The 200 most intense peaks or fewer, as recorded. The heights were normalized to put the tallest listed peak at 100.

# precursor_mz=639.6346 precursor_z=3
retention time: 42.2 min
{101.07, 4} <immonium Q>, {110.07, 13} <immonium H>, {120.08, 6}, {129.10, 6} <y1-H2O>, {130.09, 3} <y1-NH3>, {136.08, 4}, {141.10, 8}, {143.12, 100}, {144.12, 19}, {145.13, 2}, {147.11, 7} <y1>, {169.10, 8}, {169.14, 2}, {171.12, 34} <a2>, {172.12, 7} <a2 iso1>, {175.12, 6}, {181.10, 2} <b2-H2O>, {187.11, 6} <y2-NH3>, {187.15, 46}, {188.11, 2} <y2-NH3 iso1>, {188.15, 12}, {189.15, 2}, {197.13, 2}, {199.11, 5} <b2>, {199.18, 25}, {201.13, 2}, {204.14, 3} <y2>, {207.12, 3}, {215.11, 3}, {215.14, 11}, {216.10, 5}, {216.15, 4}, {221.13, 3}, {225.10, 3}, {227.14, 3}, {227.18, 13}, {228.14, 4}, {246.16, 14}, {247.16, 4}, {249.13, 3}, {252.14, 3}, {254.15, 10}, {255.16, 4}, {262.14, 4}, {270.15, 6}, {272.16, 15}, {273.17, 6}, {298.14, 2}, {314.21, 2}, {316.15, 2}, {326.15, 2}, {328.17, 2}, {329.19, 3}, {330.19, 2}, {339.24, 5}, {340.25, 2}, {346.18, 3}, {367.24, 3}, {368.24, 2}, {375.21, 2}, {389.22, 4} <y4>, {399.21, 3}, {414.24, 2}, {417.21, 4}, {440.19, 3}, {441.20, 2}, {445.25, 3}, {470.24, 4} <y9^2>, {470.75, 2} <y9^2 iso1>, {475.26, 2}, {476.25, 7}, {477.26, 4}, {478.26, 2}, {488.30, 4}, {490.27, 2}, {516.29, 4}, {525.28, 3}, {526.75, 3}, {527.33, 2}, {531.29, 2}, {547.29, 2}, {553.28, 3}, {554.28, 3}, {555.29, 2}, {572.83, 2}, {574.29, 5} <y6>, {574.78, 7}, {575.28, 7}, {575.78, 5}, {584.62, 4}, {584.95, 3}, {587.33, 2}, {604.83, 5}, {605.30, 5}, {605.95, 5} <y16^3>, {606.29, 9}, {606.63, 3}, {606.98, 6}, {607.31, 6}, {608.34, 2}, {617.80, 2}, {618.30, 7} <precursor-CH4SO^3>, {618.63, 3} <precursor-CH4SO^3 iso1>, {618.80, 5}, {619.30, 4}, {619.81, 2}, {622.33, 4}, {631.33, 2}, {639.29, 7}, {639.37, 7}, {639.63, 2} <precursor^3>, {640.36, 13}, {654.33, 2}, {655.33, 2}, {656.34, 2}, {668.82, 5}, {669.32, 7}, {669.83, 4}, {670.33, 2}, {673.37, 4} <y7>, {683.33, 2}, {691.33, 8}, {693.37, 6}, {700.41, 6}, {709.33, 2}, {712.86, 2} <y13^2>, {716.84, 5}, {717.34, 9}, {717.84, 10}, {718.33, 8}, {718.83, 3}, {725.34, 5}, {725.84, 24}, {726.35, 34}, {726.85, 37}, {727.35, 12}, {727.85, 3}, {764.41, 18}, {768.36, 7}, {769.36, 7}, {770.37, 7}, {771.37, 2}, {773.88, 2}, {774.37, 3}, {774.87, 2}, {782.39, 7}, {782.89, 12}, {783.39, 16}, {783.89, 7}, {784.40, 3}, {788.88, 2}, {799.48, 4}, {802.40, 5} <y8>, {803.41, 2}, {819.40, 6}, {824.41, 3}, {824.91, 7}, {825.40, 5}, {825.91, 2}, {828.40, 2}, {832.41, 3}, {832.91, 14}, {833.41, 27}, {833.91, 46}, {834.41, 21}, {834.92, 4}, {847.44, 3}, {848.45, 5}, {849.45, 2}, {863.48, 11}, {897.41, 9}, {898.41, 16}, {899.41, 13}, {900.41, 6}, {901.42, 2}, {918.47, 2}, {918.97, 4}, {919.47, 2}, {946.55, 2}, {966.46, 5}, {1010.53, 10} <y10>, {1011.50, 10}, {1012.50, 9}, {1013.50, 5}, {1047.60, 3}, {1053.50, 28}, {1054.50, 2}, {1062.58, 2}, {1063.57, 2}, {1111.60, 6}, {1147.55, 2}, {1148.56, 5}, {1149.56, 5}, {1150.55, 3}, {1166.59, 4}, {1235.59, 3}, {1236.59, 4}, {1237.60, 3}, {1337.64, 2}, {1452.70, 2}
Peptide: TPM(+15.99)M(+15.99)WDIAHEVGQNAGK (0.90)
Modifications: oxidation on M3 and oxidation on M4
Chemical formula: C81H125N23O27S2
Calculated monoisotopic mass: 1915.8557 Da
Mass error: +13.7 ppm
Backbone bonds with an ion: 11 of 16
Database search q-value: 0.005
Precursor neutral mass: 1915.882 Da
Order not shown by the fragments: W5-I7, G12-Q13, N14-A15
Probably co-isolated: APTFVAASM(+15.99)GAIK/2 at m/z 640.35, with b2 at 169.10; b3 at 270.15; b5 at 516.29; y6 at 622.33; y7 at 693.37; y8 at 764.41; y9 at 863.48; y11 at 1111.60

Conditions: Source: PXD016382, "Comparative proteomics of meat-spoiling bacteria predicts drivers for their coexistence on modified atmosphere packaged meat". Conditions of this sample: material: bacterial cells; medium: meat simulation medium; time: exponential growth phase. Enzyme used for proteolysis: trypsin. The measurements used Q Exactive HF-X as the mass spectrometer and HCD for fragmentation.